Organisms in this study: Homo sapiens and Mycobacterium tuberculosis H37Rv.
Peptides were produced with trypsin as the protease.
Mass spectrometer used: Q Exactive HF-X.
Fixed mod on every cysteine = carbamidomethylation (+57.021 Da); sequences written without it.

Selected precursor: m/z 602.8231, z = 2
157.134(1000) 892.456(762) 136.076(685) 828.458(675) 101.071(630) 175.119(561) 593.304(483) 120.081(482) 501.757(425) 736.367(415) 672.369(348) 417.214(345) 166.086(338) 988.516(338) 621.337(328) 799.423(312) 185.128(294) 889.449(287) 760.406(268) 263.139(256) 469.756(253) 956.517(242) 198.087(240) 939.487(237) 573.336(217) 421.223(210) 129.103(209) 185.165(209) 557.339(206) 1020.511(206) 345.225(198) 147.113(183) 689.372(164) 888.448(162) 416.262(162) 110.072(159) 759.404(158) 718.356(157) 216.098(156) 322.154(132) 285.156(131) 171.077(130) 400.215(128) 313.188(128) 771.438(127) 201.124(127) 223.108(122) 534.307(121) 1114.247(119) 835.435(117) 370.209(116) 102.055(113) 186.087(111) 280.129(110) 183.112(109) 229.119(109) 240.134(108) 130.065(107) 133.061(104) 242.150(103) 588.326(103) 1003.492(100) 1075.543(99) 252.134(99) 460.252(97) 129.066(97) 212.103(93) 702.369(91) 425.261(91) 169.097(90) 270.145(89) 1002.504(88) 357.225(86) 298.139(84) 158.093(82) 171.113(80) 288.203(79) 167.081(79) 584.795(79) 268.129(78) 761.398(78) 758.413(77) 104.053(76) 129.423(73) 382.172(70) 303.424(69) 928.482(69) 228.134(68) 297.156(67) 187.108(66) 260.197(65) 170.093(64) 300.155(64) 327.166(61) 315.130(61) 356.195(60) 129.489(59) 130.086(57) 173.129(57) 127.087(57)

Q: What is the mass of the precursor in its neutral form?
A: The m/z less the proton mass (1.00728), all multiplied by 2, is 1203.632 Da.

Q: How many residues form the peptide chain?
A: Its length is 11 residues.

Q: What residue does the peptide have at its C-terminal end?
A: R (arginine).

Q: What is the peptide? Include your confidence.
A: {"AIQGVDSIVM[Oxidation]R": "confident, 99%"}

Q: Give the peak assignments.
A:
Imm-Q: 101.071
Imm-M: 104.053
a2: 157.134
y1-NH3: 158.093
y1: 175.119
b2: 185.128
internal QGV: 285.156
b3: 313.188
y2: 322.154
y3-CH4SO: 357.225
b4: 370.209
y3: 421.223
y9-H2O++: 501.757
y4: 534.307
y5-CH4SO: 557.339
y5: 621.337
y6-CH4SO: 672.369
y6-H2O: 718.356
y6: 736.367
y7-CH4SO: 771.438
y8-CH4SO: 828.458
y7: 835.435
y8: 892.456
y9-CH4SO: 956.517
y9-H2O: 1002.504
y9-NH3: 1003.492
y9: 1020.511

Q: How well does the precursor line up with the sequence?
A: +2.9 ppm, based on a calculated m/z of 602.8214.